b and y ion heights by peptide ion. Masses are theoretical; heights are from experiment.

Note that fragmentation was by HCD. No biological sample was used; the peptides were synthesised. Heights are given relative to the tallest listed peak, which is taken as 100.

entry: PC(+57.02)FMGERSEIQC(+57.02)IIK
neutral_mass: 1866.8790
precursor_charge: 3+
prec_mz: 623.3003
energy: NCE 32
mzs: [147.113, 258.091, 260.197, 405.159, 533.312, 547.723, 604.265, 661.370, 666.851, 668.295, 732.371, 748.310, 805.905, 885.920, 1094.439, 1207.523]
intensities: [59, 67, 43, 17, 5, 16, 24, 3, 23, 26, 32, 22, 100, 97, 4, 10]
annotation: ["y1", "b2", "y2", "b3", "y4", "b9(2+)", "b10(2+)", "y5", "y11(2+)", "b11(2+)", "y12(2+)", "b12(2+)", "y13(2+)", "y14(2+)", "b9", "b10"]

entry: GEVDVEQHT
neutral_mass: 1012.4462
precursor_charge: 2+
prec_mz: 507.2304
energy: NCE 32
mzs: [120.066, 187.071, 257.124, 286.140, 307.151, 385.183, 401.167, 414.198, 500.235, 514.226, 613.294, 728.321, 827.389]
intensities: [2, 100, 63, 11, 3, 16, 11, 3, 2, 37, 46, 90, 33]
annotation: ["y1", "b2", "y2", "b3", "y5(2+)", "y3", "b4", "y7(2+)", "b5", "y4", "y5", "y6", "y7"]

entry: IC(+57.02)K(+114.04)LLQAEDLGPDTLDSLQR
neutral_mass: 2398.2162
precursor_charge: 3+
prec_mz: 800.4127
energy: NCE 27
mzs: [175.119, 274.122, 303.178, 416.262, 435.747, 471.265, 503.294, 516.260, 522.770, 535.787, 551.280, 593.300, 607.822, 618.321, 629.344, 649.842, 665.336, 678.353, 729.857, 731.405, 742.428, 765.376, 829.405, 832.452, 834.917, 870.487, 885.947, 941.524, 947.479, 1044.532, 1063.558, 1070.566, 1101.553, 1143.573, 1185.593, 1214.638, 1298.677, 1329.664, 1355.699, 1458.707, 1529.744]
intensities: [7, 11, 8, 4, 4, 6, 25, 12, 80, 6, 38, 25, 10, 42, 17, 4, 2, 4, 2, 26, 20, 3, 5, 24, 2, 17, 2, 9, 19, 90, 7, 7, 100, 3, 17, 12, 15, 12, 15, 3, 3]
annotation: ["y1", "b2", "y2", "y3", "b6(2+)", "b7(2+)", "y4", "b3", "y9(2+)", "b8(2+)", "y10(2+)", "b9(2+)", "y11(2+)", "y5", "b4", "b10(2+)", "y12(2+)", "b11(2+)", "y13(2+)", "y6", "b5", "y14(2+)", "y15(2+)", "y7", "b14(2+)", "b6", "y16(2+)", "b7", "y8", "y9", "y18(2+)", "b8", "y10", "y19(2+)", "b9", "y11", "b10", "y12", "b11", "y13", "y14"]

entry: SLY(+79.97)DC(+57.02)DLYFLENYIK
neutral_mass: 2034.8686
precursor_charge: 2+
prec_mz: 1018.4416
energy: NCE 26
mzs: [147.113, 201.123, 260.197, 423.260, 444.153, 537.303, 559.180, 666.346, 719.211, 779.430, 834.238, 926.498, 947.322, 1089.562, 1110.385, 1202.646, 1257.453, 1317.672, 1477.703, 1592.730, 1835.760]
intensities: [17, 24, 10, 12, 42, 29, 24, 44, 16, 63, 27, 98, 21, 100, 17, 31, 9, 37, 23, 23, 8]
annotation: ["y1", "b2", "y2", "y3", "b3", "y4", "b4", "y5", "b5", "y6", "b6", "y7", "b7", "y8", "b8", "y9", "b9", "y10", "y11", "y12", "y13"]